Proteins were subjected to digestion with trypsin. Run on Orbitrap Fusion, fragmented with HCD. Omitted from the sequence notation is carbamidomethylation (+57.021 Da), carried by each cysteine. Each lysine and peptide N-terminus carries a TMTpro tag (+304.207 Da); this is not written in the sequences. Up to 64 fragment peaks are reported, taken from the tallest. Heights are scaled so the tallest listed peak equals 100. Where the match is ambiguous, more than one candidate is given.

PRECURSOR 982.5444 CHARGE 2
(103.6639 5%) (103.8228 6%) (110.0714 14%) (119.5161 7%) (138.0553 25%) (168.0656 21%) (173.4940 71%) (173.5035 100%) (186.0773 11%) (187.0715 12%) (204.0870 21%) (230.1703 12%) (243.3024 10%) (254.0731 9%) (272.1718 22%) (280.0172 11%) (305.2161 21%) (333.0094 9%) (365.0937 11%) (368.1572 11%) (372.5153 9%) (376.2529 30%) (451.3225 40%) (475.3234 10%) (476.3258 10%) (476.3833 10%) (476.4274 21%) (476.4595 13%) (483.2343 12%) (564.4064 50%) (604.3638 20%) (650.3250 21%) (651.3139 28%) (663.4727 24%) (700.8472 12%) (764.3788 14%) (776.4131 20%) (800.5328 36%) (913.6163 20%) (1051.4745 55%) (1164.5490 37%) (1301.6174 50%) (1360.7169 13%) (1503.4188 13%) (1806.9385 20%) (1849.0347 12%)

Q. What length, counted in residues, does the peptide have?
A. 12 amino acid residues.

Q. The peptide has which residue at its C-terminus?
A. K, lysine.

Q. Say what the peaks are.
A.
mz,ion
451.32,y1+
564.41,y2+
663.47,y3+
800.53,y4+
913.62,y5+
1360.72,y9+
376.25,b1+
475.32,b2+
604.36,b3+
776.41,b5+
1051.47,b7+
1164.55,b8+
1301.62,b9+
651.31,b9++
700.85,b10++
187.07,internal-EG
110.07,imm. H
305.22,intact tag

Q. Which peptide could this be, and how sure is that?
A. AVEGDCDIHVLK - very high, 99%